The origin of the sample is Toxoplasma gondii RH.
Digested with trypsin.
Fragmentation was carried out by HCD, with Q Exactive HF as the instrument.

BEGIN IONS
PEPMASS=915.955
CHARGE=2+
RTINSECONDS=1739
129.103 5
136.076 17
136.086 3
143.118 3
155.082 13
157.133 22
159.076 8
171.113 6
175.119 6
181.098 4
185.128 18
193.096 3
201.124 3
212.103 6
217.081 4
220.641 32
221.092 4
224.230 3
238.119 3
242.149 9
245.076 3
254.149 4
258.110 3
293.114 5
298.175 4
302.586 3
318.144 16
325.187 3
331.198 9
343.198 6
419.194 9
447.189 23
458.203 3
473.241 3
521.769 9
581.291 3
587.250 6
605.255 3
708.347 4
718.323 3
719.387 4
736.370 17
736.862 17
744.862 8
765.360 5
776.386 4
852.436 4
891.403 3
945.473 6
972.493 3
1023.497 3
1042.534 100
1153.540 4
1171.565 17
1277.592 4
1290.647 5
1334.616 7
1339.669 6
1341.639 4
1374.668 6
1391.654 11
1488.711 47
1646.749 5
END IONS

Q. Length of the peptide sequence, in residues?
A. Residues: 17.

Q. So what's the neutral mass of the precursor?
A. Taking the proton mass 1.00728 off the m/z and then multiplying by 2 gives 1829.895 Da.

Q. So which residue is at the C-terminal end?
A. Residue: threonine (T).

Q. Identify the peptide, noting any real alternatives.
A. AIGTPGYEPPERPFQAT
Chance of being right: 0.99

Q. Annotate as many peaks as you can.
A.
1042.534 → y9
1488.711 → y13
447.189 → internal-PGYE
157.133 → a2
185.128 → b2
1171.565 → y10
136.076 → Y immonium
318.144 → internal-PGY
155.082 → internal-PG
1391.654 → y12
242.149 → b3
521.769 → y9++
419.194 → internal-TPGY
744.862 → y13++
159.076 → internal-GT
1334.616 → y11
171.113 → internal-IG
945.473 → y8
343.198 → b4
1646.749 → y15
293.114 → internal-YE
221.092 → internal-GY
719.387 → y6
193.096 → internal-GY-CO
143.118 → internal-IG-CO
325.187 → b4-H2O
473.241 → y8++

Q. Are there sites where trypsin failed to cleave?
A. Zero.

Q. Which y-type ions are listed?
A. y6, y8, y9, y10, y11, y12, y13 and y15.